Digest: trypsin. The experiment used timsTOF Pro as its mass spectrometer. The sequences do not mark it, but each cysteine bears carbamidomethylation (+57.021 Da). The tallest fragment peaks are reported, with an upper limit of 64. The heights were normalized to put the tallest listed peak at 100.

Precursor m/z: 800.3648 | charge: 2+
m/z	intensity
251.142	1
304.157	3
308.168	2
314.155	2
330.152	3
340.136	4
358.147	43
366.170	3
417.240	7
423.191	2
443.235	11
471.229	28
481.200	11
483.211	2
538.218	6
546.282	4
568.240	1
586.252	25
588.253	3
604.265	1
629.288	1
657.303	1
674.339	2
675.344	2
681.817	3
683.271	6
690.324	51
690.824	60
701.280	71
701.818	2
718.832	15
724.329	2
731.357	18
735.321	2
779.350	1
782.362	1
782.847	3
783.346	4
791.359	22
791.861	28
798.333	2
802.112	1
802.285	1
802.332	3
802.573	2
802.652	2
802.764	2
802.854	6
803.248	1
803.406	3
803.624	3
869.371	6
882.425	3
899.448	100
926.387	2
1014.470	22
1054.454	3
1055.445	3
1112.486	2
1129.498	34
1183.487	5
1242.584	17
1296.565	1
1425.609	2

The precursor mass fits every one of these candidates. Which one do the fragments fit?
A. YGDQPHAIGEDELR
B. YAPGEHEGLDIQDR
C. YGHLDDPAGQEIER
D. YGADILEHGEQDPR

Answer: C
Number of matched b and y ions: 6 for A, 2 for B, 22 for C and 3 for D.

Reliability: almost certain
Fragment assignments: 304.157 y2; 308.168 int. GHL; 330.152 a3; 340.136 b3-H2O; 358.147 b3; 366.170 int. HLD; 417.240 y3; 423.191 int. GHLD; 443.235 a4; 471.229 b4; 481.200 int. HLDD; 483.211 int. PAGQE; 546.282 y4; 568.240 b5-H2O; 586.252 b5; 674.339 y5; 683.271 b6-H2O; 690.324 y12^2+; 690.824 y12^2+ 13C; 701.280 b6; 718.832 y13^2+; 731.357 y6; 791.359 precursor-H2O^2+; 791.861 precursor-H2O^2+ 13C; 798.333 b7; 869.371 b8; 882.425 y8-NH3; 899.448 y8; 926.387 b9; 1014.470 y9; 1054.454 b10; 1129.498 y10; 1183.487 b11; 1242.584 y11; 1296.565 b12; 1425.609 b13